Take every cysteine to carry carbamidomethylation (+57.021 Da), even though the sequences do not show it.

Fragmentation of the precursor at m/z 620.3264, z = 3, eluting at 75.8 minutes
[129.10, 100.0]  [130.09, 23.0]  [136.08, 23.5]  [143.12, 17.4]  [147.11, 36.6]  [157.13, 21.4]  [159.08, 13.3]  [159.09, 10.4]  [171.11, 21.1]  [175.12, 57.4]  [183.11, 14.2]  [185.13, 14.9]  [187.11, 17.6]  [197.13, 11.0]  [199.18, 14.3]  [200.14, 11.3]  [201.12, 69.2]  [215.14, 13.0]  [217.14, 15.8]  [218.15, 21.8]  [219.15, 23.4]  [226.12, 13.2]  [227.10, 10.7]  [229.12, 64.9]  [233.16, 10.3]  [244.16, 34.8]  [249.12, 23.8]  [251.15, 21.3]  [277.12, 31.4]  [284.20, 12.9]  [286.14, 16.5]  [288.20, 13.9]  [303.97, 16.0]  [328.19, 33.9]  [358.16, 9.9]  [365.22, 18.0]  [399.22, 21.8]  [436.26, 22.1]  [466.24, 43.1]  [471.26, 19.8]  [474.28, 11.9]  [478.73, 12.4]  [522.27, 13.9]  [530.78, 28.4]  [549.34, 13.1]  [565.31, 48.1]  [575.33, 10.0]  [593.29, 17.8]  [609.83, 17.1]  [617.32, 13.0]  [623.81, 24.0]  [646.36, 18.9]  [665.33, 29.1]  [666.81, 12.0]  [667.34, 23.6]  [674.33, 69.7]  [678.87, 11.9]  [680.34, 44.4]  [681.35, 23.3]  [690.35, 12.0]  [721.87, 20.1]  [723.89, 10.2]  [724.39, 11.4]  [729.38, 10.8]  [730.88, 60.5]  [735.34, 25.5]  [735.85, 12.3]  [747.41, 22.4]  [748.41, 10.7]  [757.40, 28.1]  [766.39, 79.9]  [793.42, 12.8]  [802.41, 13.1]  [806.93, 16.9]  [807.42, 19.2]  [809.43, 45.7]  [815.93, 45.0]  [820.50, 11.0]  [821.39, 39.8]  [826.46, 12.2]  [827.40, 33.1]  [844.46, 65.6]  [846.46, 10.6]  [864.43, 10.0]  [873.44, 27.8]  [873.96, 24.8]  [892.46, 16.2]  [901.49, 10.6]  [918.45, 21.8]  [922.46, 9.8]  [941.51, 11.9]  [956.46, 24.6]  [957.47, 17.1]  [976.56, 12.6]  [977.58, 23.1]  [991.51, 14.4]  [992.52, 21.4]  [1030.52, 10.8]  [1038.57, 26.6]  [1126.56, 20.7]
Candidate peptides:
1. LDVAITGEPPPTATWLR + a sodium ion in place of a proton (+21.982 Da) (site open) [strong]
Protein: Myosin-binding protein C, fast-type (Mybpc2, Q5XKE0)
Location: 559-575
Protein's organism: Mus musculus
Precursor neutral mass: 1857.957 Da
Fragment ions:
175.12	y1+
288.20	y2+
474.28	y3+
575.33	y4+
646.36	y5+
747.41	y6+
844.46	y7+
941.51	y8+
471.26	y8++
1038.57	y9+
623.81	y11++
674.33	y12++
730.88	y13++
766.39	y14++
815.93	y15++
873.44	y16++
229.12	b2+
328.19	b3+
399.22	b4+
821.39	b8+
918.45	b9+
826.46	y7-H2O+
665.33	y12-H2O++
721.87	y13-H2O++
757.40	y14-H2O++
806.93	y15-H2O++
807.42	y15-NH3++
864.43	y16-H2O++
201.12	a2+
143.12	internal-VA-CO
157.13	internal-AI-CO
159.08	internal-TG
171.11	internal-VA
185.13	internal-AI
197.13	internal-IT-H2O
215.14	internal-IT
284.20	internal-VAI
286.14	internal-DVA
159.09	imm. W

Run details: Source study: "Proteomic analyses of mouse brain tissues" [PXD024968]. The sample was obtained from Mus musculus. The protease here was trypsin. The peptide ions were fragmented by HCD; the mass spectrometer was Q Exactive HF.